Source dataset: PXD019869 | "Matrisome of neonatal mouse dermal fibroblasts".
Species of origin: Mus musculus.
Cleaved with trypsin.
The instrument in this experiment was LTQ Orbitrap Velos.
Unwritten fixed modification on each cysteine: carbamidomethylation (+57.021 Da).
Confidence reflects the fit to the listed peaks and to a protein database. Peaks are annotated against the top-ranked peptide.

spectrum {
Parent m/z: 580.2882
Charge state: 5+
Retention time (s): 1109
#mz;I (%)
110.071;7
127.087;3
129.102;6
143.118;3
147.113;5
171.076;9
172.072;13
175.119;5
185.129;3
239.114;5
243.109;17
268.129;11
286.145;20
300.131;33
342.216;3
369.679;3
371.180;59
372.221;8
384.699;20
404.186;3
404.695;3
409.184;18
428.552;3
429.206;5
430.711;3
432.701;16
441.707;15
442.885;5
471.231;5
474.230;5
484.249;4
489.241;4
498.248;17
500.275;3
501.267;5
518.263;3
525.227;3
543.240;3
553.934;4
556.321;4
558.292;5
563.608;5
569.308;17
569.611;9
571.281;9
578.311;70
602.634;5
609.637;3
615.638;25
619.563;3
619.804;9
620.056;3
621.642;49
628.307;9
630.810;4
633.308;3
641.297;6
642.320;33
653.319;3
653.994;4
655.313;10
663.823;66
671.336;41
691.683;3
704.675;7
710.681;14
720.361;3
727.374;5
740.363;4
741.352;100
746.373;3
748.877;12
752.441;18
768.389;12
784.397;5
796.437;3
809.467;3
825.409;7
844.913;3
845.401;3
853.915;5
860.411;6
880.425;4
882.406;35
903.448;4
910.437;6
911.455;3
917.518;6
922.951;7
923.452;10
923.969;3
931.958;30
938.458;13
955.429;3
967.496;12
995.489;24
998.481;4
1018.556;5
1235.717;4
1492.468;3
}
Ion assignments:
y1 147.113
y5 501.267
y6 558.292
y7 671.336
y8 768.389
y8++ 384.699
y9 825.409
y10 938.458
y11++ 518.263
y30+++ 923.452
b5 429.206
b18++ 853.915
b18+++ 569.611
b19++ 903.448
b19+++ 602.634
b20++ 931.958
b20+++ 621.642
b21+++ 653.994
b22+++ 691.683
b23+++ 710.681
y1-H2O 129.102
y7-H2O 653.319
y9-NH3++ 404.695
b18-H2O++ 844.913
b18-NH3++ 845.401
b20-H2O++ 922.951
internal-GPP(ox) 268.129
internal-P(ox)GPAGE 525.227
Possible peptides: {"EGGKGPRGETGPAGRP(ox)GEVGPP(ox)GPP(ox)GPAGEK": "speculative, 35%"}